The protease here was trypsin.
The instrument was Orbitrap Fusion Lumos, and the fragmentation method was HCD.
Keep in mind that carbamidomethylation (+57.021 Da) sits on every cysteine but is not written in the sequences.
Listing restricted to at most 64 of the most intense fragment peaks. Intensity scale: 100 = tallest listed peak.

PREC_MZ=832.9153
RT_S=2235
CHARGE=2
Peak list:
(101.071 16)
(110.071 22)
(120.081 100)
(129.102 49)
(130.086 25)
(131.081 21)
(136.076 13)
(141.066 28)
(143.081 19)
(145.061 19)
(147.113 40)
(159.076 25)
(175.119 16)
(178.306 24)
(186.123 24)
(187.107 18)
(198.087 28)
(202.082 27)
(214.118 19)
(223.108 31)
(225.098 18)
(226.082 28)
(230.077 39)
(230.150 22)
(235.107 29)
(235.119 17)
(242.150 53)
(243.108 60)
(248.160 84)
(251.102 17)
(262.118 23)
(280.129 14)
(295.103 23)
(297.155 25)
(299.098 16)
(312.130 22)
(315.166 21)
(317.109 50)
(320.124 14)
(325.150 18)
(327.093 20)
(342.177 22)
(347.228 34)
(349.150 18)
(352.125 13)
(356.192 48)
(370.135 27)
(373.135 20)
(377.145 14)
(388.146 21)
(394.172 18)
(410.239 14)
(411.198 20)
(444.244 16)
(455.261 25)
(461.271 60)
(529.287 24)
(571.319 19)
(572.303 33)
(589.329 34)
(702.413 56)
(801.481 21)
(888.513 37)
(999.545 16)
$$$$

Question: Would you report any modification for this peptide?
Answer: None.

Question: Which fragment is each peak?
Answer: 147.113 [y1], 248.160 [y2], 347.228 [y3], 461.271 [y4], 589.329 [y5], 702.413 [y6], 801.481 [y7], 888.513 [y8], 159.076 [b2], 388.146 [b5], 129.102 [y1-18], 130.086 [y1-17], 230.150 [y2-18], 444.244 [y4-17], 571.319 [y5-18], 572.303 [y5-17], 999.545 [y9-17], 141.066 [b2-18], 198.087 [b3-18], 370.135 [b5-18], 131.081 [a2], 145.061 [int. SG], 186.123 [int. NV-28], 187.107 [int. SV], 202.082 [int. SGG], 214.118 [int. NV], 230.077 [int. GGD], 242.150 [int. LQ], 243.108 [int. NQ], 262.118 [int. FN], 297.155 [int. QSV-18], 315.166 [int. QSV], 317.109 [int. SGGD], 320.124 [int. GDF], 342.177 [int. QNV], 356.192 [int. LQN], 377.145 [int. DFN], 455.261 [int. VLQN], 101.071 [imm Q], 120.081 [imm F]

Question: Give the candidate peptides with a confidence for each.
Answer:
  ASGGDFNQSVLQNVTK: 0.99

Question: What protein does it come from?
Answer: V-type proton ATPase subunit D (O3P69_018729, A0AAW0SSM8), residues 75 to 90.